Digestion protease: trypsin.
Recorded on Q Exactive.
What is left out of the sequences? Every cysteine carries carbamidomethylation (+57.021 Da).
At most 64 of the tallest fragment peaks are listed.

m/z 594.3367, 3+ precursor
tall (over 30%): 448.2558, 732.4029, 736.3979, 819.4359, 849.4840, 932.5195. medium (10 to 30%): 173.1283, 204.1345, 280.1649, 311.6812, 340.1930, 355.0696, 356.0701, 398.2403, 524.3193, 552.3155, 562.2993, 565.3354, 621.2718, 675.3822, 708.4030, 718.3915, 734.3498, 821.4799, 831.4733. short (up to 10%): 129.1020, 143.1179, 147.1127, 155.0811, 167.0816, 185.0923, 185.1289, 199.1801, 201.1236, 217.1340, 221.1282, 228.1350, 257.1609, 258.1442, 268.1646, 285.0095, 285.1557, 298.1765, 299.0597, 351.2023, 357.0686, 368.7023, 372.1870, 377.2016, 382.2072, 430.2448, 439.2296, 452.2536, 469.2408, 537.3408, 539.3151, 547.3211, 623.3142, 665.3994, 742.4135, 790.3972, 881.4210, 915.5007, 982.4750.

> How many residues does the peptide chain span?
Length: 19 residues.

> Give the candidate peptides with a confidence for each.
1. PSLPGLGGGLLSGLNPFGK (near certain)

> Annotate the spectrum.
y1 (147.1127), y2 (204.1345), y3 (351.2023), y4 (448.2558), y5 (562.2993), y6 (675.3822), y7 (732.4029), y8 (819.4359), y9 (932.5195), y16^2 (742.4135), b2 (185.0923), b3 (298.1765), b5 (452.2536), b6 (565.3354), b9 (736.3979), b10 (849.4840), y1-H2O (129.1020), y4-H2O (430.2448), y9-NH3 (915.5007), b2-H2O (167.0816), b3-H2O (280.1649), b6-H2O (547.3211), b9-H2O (718.3915), b10-H2O (831.4733), a6 (537.3408), a9 (708.4030), PG internal (155.0811), SL-CO internal (173.1283), SL internal (201.1236), LN internal (228.1350), LSG internal (258.1442), LPG internal (268.1646), GLN internal (285.1557), SGLN internal (372.1870), GLNP internal (382.2072), PGLGGG internal (439.2296)

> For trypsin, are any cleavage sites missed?
None present.

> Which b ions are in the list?
b2, b3, b5, b6, b9 and b10.

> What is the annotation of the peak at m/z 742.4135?
Ion: y16^2. m/z: 742.4135. Corresponds to the last 16 residues (PGLGGGLLSGLNPFGK), charge 2+.